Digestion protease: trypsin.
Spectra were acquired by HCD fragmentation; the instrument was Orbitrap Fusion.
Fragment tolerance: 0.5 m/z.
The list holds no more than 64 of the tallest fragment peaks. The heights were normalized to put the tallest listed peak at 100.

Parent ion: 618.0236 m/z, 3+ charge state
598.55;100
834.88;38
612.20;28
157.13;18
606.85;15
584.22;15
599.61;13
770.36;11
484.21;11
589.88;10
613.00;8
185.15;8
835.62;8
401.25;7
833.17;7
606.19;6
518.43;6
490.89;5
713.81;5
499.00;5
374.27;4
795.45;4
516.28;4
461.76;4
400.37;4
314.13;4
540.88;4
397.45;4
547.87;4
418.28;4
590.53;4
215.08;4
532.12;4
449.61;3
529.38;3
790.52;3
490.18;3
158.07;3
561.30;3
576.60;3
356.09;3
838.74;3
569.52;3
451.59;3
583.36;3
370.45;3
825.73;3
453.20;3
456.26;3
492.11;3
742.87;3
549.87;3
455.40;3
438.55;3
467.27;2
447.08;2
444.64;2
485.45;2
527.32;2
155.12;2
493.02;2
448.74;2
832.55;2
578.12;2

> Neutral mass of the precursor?
1851.049 Da, where the mass equals 3 times (m/z − 1.00728).

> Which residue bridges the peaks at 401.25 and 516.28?
The separation is 115.03, consistent with aspartate (D) at residue mass 115.03.

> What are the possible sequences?
AIELDDPRVTLLDLLR, probability 99%

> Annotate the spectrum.
157.13 is a2 or y1-H2O, 185.15 is b2, 314.13 is b3, 401.25 is y3, 516.28 is y4, 598.55 is y10++, 770.36 is y13++, 834.88 is y14++

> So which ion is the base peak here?
Peak at m/z 598.55, assigned y10++: the last 10 residues (PRVTLLDLLR), charge 2+.